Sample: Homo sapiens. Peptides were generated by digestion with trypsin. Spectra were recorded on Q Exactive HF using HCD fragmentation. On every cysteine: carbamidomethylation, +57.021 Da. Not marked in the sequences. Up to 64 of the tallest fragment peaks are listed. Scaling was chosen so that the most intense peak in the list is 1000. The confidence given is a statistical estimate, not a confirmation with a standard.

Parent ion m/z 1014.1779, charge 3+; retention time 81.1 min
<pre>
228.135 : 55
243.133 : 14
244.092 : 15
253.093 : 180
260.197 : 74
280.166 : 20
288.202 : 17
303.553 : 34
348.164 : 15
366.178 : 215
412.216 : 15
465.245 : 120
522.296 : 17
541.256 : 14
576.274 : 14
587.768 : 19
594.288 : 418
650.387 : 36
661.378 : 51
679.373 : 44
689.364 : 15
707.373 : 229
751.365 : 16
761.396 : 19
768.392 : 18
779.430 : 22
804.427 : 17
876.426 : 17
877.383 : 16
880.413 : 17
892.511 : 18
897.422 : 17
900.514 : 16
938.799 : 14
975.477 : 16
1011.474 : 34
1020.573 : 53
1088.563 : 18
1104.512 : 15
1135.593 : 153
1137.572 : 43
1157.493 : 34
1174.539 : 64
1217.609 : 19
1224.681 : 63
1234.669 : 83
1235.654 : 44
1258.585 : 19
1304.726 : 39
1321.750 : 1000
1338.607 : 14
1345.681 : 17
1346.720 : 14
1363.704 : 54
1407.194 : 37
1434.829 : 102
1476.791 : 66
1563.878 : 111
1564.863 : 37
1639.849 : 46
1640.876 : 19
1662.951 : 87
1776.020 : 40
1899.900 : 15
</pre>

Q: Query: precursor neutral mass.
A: (m/z − 1.00728) × 3 = 3039.512 Da.

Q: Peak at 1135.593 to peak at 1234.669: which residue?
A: The gap is 99.076, which matches valine (V), residue mass 99.068.

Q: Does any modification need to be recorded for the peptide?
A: Yes, this peptide carries deamidation on N17.

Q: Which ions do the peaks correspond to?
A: 260.197: y2 +IK; 522.296: y4 +FD; 650.387: y5 +K; 779.430: y6 +E; 892.511: y7 +L; 1020.573: y8 +Q; 1135.593: y9 +N(+0.98); 1234.669: y10 +V; 1363.704: y11 +E; 1476.791: y12 +L; 1639.849: y13 +Y; 1407.194: y23(2+); 228.135: b2 +NI; 768.392: b7; 1345.681: y11-H2O; 751.365: b7-NH3

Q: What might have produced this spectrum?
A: NIPTVNENLENYYLEVN(+0.98)QLEKFDIK
Match probability: 98%
Lower-ranked matches: none found

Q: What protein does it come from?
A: Lumican (LUM, P51884), residues 268 to 292.